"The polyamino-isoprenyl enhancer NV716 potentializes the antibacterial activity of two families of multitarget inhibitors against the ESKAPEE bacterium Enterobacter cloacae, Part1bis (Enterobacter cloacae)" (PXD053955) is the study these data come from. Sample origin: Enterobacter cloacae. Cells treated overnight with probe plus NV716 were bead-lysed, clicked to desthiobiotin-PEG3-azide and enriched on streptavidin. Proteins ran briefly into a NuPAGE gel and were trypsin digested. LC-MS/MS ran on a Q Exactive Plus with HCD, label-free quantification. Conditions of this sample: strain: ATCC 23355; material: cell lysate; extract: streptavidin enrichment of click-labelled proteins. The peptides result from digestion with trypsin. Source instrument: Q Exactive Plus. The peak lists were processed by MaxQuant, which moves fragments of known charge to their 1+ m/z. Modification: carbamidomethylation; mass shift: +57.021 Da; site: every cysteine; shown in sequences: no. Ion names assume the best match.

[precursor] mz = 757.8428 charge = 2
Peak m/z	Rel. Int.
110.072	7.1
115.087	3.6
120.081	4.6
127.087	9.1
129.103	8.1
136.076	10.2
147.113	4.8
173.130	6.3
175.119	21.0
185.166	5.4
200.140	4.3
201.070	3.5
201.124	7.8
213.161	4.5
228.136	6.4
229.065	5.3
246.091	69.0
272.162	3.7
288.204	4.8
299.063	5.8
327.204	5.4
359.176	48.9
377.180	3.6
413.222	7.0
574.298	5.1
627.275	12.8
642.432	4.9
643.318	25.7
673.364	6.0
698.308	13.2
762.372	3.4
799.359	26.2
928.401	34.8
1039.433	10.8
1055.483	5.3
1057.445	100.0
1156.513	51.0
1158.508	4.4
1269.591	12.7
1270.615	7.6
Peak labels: 175.119 (y1 +R), 377.180 (y3 +SD), 627.275 (y5 +SY), 698.308 (y6 +A), 799.359 (y7 +T), 928.401 (y8 +E), 1057.445 (y9 +E), 1156.513 (y10 +V), 1269.591 (y11 +L), 246.091 (b2 +MN), 359.176 (b3 +L), 1039.433 (y9-H2O), 229.065 (b2-NH3), 185.166 (int. LV-CO), 200.140 (int. NL-CO), 213.161 (int. LV), 228.136 (int. NL), 327.204 (int. NLV), 136.076 (Imm-Y)
Call: MNLVEETASYSDR
How sure: firm
Mods: none | Formula: C62H99N17O25S | Calculated monoisotopic mass: 1513.6719 Da | Mass error: -0.5 ppm | Cleavages seen: 9 of 12 | Measured neutral mass: 1513.671 Da | Order not fixed by the main ion series: M1-N2, S9-Y10, S11-D12